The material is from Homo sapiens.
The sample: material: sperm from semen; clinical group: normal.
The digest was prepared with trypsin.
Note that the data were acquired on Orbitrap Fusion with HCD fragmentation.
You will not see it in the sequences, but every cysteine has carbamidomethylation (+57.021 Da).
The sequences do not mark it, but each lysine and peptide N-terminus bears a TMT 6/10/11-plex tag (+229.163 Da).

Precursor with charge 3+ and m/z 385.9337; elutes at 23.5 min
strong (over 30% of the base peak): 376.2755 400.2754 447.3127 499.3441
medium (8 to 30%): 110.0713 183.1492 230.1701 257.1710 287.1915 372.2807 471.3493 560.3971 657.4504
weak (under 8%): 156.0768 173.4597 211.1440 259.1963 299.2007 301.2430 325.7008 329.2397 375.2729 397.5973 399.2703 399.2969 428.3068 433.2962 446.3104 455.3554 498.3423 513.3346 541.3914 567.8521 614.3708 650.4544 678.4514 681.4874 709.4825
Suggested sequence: GIVPLAK, 99%
Formula: C49[13C]8H100N10[15N]2O12; Monoisotopic mass: 1154.7793 Da; Intensity explained: 84%; Cleavages seen: 6 of 6; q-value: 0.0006; Order taken from the database: none
Identified fragments: internal PL-CO (183.1492), internal PL (211.1440), tag ion (230.1701), a1 (259.1963), b1 (287.1915), a2 (372.2807), y1 (376.2755), b2 (400.2754), y2 (447.3127), a3 (471.3493), b3 (499.3441), y3 (560.3971), y4 (657.4504), a5 (681.4874), b5 (709.4825)